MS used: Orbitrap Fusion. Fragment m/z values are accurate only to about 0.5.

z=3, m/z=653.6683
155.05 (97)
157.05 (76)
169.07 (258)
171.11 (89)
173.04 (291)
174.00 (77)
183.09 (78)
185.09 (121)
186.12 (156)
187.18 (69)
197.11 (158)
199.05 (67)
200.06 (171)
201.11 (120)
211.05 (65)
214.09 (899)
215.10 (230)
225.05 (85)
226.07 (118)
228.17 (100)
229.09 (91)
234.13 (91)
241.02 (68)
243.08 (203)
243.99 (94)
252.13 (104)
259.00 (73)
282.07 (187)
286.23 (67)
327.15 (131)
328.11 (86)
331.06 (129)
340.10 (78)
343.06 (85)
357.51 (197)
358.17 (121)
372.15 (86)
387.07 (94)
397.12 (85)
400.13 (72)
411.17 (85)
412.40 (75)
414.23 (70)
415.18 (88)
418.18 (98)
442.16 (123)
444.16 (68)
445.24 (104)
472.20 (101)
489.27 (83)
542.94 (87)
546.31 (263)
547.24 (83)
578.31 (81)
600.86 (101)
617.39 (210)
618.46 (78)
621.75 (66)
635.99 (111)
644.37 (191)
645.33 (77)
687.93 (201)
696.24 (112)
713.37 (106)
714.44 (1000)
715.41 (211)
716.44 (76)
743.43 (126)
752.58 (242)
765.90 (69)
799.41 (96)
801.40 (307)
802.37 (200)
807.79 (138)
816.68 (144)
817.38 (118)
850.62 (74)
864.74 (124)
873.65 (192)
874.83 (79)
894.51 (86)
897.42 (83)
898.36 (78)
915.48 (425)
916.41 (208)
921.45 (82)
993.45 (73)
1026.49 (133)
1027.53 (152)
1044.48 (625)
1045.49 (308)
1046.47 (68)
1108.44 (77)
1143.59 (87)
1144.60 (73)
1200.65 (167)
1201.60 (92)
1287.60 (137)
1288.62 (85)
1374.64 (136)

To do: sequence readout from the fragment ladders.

The precursor, m/z 653.6683 with charge state 3+, has neutral mass 1957.983 Da.

y ladder, starting at 19.018 for water plus a proton, read from the C-terminus:
y? 155.05: +136.03 = an unread stretch
y? 252.13: +97.08 = P
y? 418.18: +166.05 = an unread stretch
y? 489.27: +71.09 = A
y? 546.31: +57.04 = G
y? 617.39: +71.08 = A
y? 714.44: +97.05 = P
y? 801.40: +86.96 = S
y? 1143.59: +342.19 = possibly R + W (order not shown)
y? 1200.65: +57.06 = G
y? 1287.60: +86.95 = S
y? 1374.64: +87.04 = S
From the end of the y ladder to the whole peptide (MH+): 584.35 = an unread stretch

The b series is read from the N-terminus and starts from a proton (1.007):
b2 214.09: +213.08 = possibly G + R, or N + V (order not shown)
b3 327.15: +113.06 = L/I

Across the two ladders, b 327.15 to the complement of y 1374.64: 258.21 = a gap consistent with E + E

From these steps alone: [213.08 Da]L[258.21 Da]SSG[342.19 Da]SPAGA[166.05 Da]P[136.03 Da]. Leu and Ile weigh the same, so both are written L.

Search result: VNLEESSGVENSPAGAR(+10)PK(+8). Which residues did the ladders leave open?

VN accounts for the 213.08 gap (calc. 213.111).
EE accounts for the 258.21 gap (calc. 258.085).
VEN accounts for the 342.19 gap (calc. 342.154).
R(+10) accounts for the 166.05 gap (calc. 166.109).
K(+8) accounts for the 136.03 gap (calc. 136.109).
Whole peptide: calculated 1957.982 Da, measured 1957.983.

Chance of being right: 0.99
Interpreted peaks: y1 (155.05), a2 (186.12), b2-NH3 (197.11), b2 (214.09), y2-H2O (234.13), y2 (252.13), b3 (327.15), y3 (418.18), y4 (489.27), y5 (546.31), y5 isotope (547.24), y12++ (600.86), y6 (617.39), y6 isotope (618.46), y13++ (644.37), y14++ (687.93), y7 (714.44), y7 isotope (715.41), y15++ (752.58), y8 (801.40), y8 isotope (802.37), y16++ (817.38), y17++ (873.65), y9 or b9 (915.48), b10-H2O or y10-H2O (1026.49), b10 or y10 (1044.48), y11 (1143.59), y11 isotope (1144.60), y12 (1200.65), y12 isotope (1201.60), y13 (1287.60), y13 isotope (1288.62), y14 (1374.64)